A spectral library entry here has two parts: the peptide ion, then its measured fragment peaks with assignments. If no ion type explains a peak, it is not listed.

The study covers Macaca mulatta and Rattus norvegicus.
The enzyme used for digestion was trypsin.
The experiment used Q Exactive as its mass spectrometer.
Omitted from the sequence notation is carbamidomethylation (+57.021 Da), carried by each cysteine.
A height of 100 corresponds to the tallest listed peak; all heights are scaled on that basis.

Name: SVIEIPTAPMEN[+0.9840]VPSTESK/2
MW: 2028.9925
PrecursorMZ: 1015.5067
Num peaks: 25
147.113 6 y1+
159.112 5 a2+
187.107 24 b2+
215.138 6 int(IE-CO)
231.097 5 int(TE)
243.133 41 int(IE)
282.180 6 b3-H2O+
300.192 32 b3+
312.156 5 int(N[+0.9840]VP)
401.238 4 a4+
411.222 22 b4-H2O+
415.181 3 int(PSTE)
429.234 67 b4+
473.166 3 int(PMEN[+0.9840])
514.322 4 a5+
542.316 6 b5+
648.318 59 y6+
744.845 3 y14++
747.388 13 y7+
862.415 3 y8+
1006.498 4 prec-H2O++
1219.551 51 y11+
1290.593 5 y12+
1470.671 6 y14-H2O+
1488.686 100 y14+
Conf.: confident, 99%

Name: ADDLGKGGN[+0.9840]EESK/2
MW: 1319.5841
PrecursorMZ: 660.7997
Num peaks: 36
101.107 5 imm K
102.055 7 imm E
129.102 85 y1-H2O+
130.086 18 y1-NH3+
147.112 23 y1+
159.076 7 a2+
186.123 24 int(GK)
187.071 20 b2+
216.134 9 y2-H2O+
231.060 5 int(DD)
234.144 50 y2+
284.088 5 b3-H2O+
302.097 100 b3+
345.176 9 y3-H2O+
359.119 8 int(GGN[+0.9840]E)
363.187 10 y3+
387.185 13 a4+
415.184 11 b4+
453.712 10 y9++
472.204 9 b5+
474.220 6 y4-H2O+
492.229 20 y4+
510.257 14 y10++
567.768 17 y11++
607.258 8 y5+
616.274 3 y12-H2O++
625.278 3 y12++
651.794 8 prec-H2O++
664.274 10 y6+
721.300 54 y7+
829.362 10 b9+
849.391 12 y8+
888.401 6 y9-H2O+
906.416 44 y9+
1019.504 3 y10+
1087.449 8 b11+
Conf.: confident, 99%

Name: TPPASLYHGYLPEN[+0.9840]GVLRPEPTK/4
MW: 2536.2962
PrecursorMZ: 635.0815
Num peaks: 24
199.107 63 b2+
256.128 23 int(PAS)
342.129 23 int(PEN[+0.9840])
345.212 47 y3+
358.150 12 int(YHG)
369.212 11 int(PASL)
471.235 15 int(LYHG)
498.795 40 y9++
532.278 14 int(PASLY)
556.305 11 y10++
571.307 17 y5+
609.819 16 y22++++
610.071 14 y22++++ iso1
669.351 100 y12++
725.895 14 y13++
748.054 11 y20+++
780.404 50 y21+++
835.938 27 y15++
840.488 25 y7+
904.464 29 y16++
996.582 35 y9+
1111.605 27 y10+
1240.653 14 y11+
1337.703 78 y12+
Conf.: confident, 99%